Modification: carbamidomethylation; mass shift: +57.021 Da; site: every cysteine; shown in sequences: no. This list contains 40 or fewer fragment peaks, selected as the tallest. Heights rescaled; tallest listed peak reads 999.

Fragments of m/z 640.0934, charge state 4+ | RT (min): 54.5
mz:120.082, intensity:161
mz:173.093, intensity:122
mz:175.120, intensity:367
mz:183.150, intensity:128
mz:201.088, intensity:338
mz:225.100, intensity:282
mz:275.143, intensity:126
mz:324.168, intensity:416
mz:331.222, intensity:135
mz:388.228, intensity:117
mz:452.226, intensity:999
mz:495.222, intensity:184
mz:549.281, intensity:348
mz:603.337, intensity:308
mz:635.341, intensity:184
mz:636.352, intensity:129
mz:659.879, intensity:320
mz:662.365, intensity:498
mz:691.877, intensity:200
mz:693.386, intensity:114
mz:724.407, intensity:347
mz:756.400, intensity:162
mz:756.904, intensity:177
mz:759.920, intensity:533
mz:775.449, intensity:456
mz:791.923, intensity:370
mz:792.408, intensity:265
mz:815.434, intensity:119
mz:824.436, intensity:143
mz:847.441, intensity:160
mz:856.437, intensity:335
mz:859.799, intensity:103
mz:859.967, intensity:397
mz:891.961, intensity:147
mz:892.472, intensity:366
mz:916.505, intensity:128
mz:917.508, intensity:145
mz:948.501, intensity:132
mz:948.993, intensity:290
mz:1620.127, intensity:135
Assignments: immonium F 120.082, int. AE-CO 173.093, y1 175.120, int. AE 201.088, b2 225.100, b5^2 275.143, b3 324.168, y2 331.222, b7^2 388.228, b4 452.226, b5 549.281, y10-CH4SO^2 603.337, y10^2 635.341, y11-CH4SO^2 659.879, b6 662.365, y11^2 691.877, y12-CH4SO^2 724.407, y12^2 756.400, y12^2 isotope 756.904, y13-CH4SO^2 759.920, b7 775.449, y13^2 791.923, y14-H2O^2 847.441, y14^2 856.437, b16-H2O^2 859.967, y15^2 891.961, y7-H2O 916.505, y7-H2O isotope 917.508, y16^2 948.501
Matches:
* SHVQPLLAEAEISFTLM[Oxidation]LTERR	almost certain
PTMs: oxidation on M17
Precursor mass error: +2.9 ppm
Organism: Homo sapiens
Neutral mass: 2556.344 Da
Order not fixed by the main ion series: S1-H2, S13-E20

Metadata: Biological source: Homo sapiens. Cleavage enzyme: trypsin. The experiment used HCD for fragmentation.